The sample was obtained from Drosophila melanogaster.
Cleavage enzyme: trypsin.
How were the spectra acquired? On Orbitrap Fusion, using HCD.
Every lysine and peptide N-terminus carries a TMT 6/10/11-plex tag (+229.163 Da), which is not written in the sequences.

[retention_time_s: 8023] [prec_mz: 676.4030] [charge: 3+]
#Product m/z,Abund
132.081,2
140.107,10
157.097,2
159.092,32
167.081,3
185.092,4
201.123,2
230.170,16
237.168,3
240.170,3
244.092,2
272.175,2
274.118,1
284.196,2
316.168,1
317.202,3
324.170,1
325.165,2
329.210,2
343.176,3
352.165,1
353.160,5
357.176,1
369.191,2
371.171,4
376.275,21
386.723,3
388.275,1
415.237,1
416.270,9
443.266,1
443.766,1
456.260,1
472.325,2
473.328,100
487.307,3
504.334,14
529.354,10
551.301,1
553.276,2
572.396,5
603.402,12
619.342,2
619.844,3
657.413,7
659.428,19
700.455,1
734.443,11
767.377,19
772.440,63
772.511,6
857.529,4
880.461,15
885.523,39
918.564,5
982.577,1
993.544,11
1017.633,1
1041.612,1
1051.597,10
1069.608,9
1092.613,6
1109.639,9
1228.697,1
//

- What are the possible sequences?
  SVLQDLPSWISVPK
Conf.: 99%

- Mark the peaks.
  473.328 y2; 772.440 b5; 885.523 b6; 159.092 W immonium; 376.275 y1; 659.428 y4; 230.170 whole tag; 529.354 b3; 1051.597 b8-H2O; 1069.608 b8; 416.270 b2; 657.413 b4; 772.511 y5; 572.396 y3; 353.160 PSW-H2O internal; 185.092 PS internal; 371.171 PSW internal; 857.529 a6; 237.168 y2++; 317.202 b1; 167.081 PS-H2O internal; 244.092 QD internal; 157.097 PS-CO internal; 201.123 IS internal; 1041.612 a8; 388.275 a2; 982.577 b7; 357.176 LQD internal; 274.118 SW internal

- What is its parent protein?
  IP13005p (CG10339, Q4V510), residues 473 to 486; number of other genes with the same peptide: 1.

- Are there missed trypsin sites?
  Zero.